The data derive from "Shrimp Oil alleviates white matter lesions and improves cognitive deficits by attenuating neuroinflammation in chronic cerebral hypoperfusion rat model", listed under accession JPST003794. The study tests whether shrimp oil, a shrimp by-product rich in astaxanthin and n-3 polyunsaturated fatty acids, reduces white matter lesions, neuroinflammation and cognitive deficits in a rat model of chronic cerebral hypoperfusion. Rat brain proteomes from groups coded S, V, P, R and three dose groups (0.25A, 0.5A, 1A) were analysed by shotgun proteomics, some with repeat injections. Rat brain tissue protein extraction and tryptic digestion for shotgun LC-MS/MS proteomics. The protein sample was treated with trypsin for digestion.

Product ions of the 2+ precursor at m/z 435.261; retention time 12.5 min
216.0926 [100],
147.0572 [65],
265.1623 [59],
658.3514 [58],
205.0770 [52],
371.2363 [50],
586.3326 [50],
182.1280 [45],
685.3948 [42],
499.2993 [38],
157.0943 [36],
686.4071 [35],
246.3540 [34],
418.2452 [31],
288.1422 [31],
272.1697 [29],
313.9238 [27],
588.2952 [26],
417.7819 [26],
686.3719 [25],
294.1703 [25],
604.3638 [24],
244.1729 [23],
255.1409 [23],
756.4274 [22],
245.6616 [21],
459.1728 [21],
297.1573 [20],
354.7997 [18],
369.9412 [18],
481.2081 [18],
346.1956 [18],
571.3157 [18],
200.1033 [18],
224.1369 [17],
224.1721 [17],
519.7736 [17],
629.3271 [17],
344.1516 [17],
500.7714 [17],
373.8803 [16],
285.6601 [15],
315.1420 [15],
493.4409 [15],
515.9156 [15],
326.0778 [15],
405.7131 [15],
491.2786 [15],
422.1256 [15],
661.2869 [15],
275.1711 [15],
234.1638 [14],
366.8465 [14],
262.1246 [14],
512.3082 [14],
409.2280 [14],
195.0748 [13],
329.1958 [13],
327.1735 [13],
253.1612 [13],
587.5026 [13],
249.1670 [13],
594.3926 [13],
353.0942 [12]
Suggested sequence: LAVSQVPR, probability 90%
Modified residues: none
Chemical formula: C38H68N12O11
Theoretical neutral mass: 868.5131 Da
Explained intensity: 16%
Cleavages seen: 5 of 7
Measured neutral mass: 868.507 Da
Annotation:
y2	272.1697
y4	499.2993
y5	586.3326
y6	685.3948
y7	756.4274
b4	371.2363
y2-NH3	255.1409